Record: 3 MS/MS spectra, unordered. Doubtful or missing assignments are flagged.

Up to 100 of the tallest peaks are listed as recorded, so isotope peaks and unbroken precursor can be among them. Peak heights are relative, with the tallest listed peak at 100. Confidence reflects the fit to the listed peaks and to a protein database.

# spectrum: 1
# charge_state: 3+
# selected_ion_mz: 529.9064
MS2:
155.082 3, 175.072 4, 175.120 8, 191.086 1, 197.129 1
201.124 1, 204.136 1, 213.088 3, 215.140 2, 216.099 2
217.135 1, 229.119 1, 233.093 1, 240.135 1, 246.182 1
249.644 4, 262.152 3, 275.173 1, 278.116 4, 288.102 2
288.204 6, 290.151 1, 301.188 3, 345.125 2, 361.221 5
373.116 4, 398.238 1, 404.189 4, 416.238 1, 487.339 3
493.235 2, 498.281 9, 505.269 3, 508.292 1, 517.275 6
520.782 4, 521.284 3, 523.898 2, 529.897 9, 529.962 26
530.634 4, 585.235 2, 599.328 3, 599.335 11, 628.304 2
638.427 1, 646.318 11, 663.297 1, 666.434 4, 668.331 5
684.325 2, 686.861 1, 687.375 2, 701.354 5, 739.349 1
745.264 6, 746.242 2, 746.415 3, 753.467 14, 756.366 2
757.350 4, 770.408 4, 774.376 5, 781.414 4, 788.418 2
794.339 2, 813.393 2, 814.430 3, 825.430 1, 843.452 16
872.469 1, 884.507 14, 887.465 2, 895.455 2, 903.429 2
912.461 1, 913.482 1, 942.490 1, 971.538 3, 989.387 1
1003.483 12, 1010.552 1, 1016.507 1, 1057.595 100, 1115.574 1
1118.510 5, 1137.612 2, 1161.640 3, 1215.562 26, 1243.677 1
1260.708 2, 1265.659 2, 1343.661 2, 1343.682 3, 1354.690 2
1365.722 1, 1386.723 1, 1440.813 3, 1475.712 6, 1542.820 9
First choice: C[+39.9949]TKPDC[+57.0215]PFTHVSR 0.70
Fragment annotation: y10 1215.56; y7 843.45; y8 1003.48; y4 498.28; y1 175.12; b6 745.26; y9 1118.51; y3 361.22; y4^2 249.64; y2 262.15; y5 599.33; b5 585.24; y11 1343.66; y8-18^2 493.24; b8 989.39

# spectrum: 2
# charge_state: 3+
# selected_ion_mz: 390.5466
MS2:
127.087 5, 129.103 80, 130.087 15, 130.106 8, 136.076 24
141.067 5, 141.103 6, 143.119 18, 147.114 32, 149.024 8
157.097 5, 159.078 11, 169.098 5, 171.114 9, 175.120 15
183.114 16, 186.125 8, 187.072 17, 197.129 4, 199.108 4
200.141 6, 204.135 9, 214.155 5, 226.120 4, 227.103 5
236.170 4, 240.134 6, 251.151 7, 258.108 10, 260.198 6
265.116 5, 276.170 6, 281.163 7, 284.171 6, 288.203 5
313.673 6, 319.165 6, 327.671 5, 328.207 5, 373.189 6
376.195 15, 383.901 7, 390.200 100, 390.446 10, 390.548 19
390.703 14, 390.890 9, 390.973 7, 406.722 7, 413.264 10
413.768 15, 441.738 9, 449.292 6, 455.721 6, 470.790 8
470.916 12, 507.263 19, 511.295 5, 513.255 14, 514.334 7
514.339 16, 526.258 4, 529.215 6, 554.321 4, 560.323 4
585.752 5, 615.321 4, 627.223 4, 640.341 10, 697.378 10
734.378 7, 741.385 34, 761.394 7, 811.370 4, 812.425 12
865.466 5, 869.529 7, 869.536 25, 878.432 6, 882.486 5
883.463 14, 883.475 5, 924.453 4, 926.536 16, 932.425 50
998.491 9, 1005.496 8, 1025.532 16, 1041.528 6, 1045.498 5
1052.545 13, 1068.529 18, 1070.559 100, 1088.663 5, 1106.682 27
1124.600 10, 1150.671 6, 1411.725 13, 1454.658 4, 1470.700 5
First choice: VGMK[+57.0215]HYHLK 0.65
Fragment annotation: y8 1070.56; a2 129.10; y1 147.11; imm(Y) 136.08; y7^2 507.26; prec^3 390.55; y1-17 130.09; y5 697.38; b8-18 1005.50; a2 iso1 130.11; b7^2 455.72; y2 260.20; y6-17 865.47; b2 157.10; y6 882.49; y4 560.32

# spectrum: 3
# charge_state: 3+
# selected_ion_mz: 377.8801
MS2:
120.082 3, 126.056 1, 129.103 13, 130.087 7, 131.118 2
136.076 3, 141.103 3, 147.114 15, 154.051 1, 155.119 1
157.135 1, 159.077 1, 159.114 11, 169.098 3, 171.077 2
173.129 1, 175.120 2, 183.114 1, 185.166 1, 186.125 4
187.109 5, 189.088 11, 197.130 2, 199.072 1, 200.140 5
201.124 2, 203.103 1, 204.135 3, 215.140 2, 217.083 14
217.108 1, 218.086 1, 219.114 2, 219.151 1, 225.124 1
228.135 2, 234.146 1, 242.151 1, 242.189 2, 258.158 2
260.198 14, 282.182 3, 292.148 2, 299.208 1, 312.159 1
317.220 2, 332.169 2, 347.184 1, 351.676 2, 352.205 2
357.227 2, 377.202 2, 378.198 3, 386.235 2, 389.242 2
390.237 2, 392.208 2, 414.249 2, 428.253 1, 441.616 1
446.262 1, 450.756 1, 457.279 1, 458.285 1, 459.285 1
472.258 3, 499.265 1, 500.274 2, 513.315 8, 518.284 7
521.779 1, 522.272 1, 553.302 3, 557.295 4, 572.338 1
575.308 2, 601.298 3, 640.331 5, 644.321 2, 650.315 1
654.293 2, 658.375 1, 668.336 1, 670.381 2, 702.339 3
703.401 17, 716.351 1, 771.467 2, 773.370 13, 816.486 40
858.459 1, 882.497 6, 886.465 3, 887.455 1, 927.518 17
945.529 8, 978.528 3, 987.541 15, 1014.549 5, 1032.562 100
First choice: VSELK[+57.0215]EELK 0.70
Fragment annotation: y8 1032.56; y6 816.49; y5 703.40; y7-18 927.52; y1 147.11; internal SE 217.08; y2 260.20; y1-18 129.10; internal SE-28 189.09; a2 159.11; y7 945.53; y1-17 130.09; y4 518.28; b2 187.11; y8-18 1014.55; internal ELK[+57.0215]E 557.30; b2-18 169.10; y5^2 352.21; y4-18 500.27; y3 389.24; y2-18 242.19; internal SE-18 199.07; internal ELK[+57.0215] 428.25; internal SE iso1 218.09; internal LK[+57.0215] 299.21

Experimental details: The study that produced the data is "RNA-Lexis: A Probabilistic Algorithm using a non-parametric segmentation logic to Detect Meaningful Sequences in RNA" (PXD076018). The sample originates from Homo sapiens. Digestion of the proteins employed trypsin. The instrument in this experiment was Orbitrap Exploris 480. Where isotope peaks gave a fragment's charge, it was converted to its singly charged m/z.